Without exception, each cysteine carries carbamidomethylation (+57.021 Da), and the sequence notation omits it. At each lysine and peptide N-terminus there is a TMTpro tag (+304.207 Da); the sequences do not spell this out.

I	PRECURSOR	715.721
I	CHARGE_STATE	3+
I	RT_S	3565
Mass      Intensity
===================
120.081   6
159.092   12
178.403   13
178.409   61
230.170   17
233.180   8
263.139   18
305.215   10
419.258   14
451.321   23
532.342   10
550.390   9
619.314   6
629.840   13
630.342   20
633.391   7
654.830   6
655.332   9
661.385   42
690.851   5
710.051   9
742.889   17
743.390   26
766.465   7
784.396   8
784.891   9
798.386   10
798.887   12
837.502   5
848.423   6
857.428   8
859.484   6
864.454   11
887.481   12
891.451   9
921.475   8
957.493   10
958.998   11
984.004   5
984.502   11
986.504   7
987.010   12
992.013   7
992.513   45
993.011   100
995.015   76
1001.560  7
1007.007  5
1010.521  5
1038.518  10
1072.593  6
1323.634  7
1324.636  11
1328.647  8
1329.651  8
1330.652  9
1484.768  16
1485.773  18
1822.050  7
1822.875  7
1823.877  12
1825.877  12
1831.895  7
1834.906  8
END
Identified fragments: none
Sequence: unidentified
Precursor neutral mass: 2144.141 Da

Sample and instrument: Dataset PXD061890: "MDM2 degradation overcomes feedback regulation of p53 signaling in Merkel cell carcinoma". The sample originates from Homo sapiens. Proteolysis: trypsin. The peptide ions were fragmented by HCD; the mass spectrometer was Orbitrap Fusion Lumos.